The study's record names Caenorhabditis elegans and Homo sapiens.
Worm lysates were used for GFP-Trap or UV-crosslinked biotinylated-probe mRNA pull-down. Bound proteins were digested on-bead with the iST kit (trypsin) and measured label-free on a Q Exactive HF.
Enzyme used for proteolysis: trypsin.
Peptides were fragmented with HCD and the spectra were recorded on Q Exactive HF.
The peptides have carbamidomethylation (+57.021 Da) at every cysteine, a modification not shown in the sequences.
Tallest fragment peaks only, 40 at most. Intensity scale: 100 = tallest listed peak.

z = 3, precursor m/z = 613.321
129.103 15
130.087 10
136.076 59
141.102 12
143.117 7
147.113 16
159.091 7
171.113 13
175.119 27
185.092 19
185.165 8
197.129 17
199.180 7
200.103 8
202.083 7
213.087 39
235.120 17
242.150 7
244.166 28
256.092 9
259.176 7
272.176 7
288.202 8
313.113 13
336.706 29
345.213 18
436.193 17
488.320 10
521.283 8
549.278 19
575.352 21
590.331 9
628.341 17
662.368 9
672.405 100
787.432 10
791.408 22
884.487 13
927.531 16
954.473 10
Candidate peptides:
1. SNPHLIEYPDPSSILR (prob. 0.99)
Cleavages seen: 12 of 15; Protein match: Integrase zinc-binding domain-containing protein (CELE_K04G7.1, Q21234); Protein's organism: Caenorhabditis elegans; Residues the ladder does not order: S1-N2, P3-H4, S13-I14
Peak identities: 672.405 is y6, 136.076 is imm. Y, 213.087 is int. PD, 336.706 is y6 2+, 175.119 is y1, 791.408 is b7, 575.352 is y5, 549.278 is b5, 185.092 is int. PS, 436.193 is b4, 235.120 is int. PH, 884.487 is y8, 954.473 is b8, 488.320 is y4, 787.432 is y7, 662.368 is b6, 590.331 is int. PHLIE, 521.283 is a5, 288.202 is y2, 202.083 is b2